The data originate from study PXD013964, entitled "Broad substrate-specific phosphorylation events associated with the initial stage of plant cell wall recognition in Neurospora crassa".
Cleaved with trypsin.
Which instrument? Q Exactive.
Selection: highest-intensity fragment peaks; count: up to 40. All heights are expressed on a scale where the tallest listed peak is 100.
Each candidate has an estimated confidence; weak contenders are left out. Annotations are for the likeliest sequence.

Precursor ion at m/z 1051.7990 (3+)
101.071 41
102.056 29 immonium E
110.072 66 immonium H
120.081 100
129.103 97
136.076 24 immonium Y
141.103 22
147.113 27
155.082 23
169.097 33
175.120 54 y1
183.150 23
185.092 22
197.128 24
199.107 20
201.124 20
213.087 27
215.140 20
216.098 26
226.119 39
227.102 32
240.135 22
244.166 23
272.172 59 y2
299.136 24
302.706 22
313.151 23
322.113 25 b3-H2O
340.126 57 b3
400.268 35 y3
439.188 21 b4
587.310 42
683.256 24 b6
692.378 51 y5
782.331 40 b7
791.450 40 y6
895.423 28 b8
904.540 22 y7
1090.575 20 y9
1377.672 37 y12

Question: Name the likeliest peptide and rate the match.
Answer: SDHVEDVLEES[+79.9663]DVEIGDDGEIVYEKPR 0.99